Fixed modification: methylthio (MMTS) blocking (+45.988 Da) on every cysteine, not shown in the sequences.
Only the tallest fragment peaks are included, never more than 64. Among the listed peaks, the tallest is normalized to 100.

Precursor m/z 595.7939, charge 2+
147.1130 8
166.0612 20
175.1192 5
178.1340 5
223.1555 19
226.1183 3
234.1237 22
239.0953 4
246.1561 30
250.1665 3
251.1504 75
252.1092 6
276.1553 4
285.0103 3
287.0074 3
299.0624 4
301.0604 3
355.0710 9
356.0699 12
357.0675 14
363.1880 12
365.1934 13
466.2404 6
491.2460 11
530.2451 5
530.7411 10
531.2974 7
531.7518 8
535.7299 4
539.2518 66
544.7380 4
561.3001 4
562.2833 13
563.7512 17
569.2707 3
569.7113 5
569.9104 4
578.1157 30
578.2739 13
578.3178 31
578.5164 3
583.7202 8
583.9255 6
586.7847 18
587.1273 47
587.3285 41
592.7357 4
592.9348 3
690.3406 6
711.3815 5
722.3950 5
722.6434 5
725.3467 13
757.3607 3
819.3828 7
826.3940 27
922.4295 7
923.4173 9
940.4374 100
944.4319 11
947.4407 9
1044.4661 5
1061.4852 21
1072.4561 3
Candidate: LHNTYAGASEK (confidence 0.99)
PTMs: none | Elemental formula: C51H79N15O18 | Monoisotopic mass: 1189.5728 Da | Precursor error: +0.4 ppm | Cleavages seen: 10 of 10 | Protein match: Tyrosine-protein phosphatase non-receptor type 13 (Ptpn13, Q64512)
Ions assigned: y1 147.1130 | a2 223.1555 | b2 251.1504 | HN internal 252.1092 | y2 276.1553 | y3 363.1880 | b3 365.1934 | b4 466.2404 | y5 491.2460 | y10-18^2 530.2451 | y10-17^2 530.7411 | y10^2 539.2518 | y6 562.2833 | p-18^2 586.7847 | y7 725.3467 | b7 757.3607 | y8 826.3940 | y9-18 922.4295 | y9-17 923.4173 | y9 940.4374 | b10 1044.4661

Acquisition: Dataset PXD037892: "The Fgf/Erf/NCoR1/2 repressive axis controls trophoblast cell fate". organism=Mus musculus. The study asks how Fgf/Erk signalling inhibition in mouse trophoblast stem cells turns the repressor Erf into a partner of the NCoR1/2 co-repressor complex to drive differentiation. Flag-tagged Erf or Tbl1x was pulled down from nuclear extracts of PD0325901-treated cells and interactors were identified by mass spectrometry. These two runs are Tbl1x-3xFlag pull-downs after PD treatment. For digestion, trypsin was used. Fragmentation method: HCD.